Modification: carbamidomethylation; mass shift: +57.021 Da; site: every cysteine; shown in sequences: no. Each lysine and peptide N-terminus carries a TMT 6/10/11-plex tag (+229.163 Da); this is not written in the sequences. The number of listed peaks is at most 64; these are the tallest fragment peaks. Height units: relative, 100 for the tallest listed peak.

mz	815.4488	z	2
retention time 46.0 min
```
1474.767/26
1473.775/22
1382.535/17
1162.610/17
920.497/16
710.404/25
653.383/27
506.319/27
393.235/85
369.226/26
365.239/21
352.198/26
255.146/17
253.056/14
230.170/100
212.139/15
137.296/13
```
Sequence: YLFGPGPSNVPPR
Confidence: 0.99
Mods: only the fixed ones
Formula: C74[13C]4H117N18[15N]O19
Calculated monoisotopic mass: 1628.8878 Da
Share of listed intensity explained: 78%
Bond coverage: 6 of 12
Protein: Alanine--glyoxylate aminotransferase (agxtb, Q6PHK4)
Location: 54-66
Species: Danio rerio
Measured neutral mass: 1628.883 Da
Stretches of unproven order: P5-N9, P11-R13
Identified fragments: y3 at 369.226 | y9 at 920.497 | b1 at 393.235 | b2 at 506.319 | b3 at 653.383 | b4 at 710.404 | b9 at 1162.610 | y2-NH3 at 255.146 | y3-NH3 at 352.198 | a1 at 365.239 | cleaved tag at 230.170

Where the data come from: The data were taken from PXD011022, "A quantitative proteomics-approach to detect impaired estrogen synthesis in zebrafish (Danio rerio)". The material is from Danio rerio. Conditions of this sample: material: liver; time: 21 days exposure. Digestion was done with trypsin. Data acquired on Q Exactive.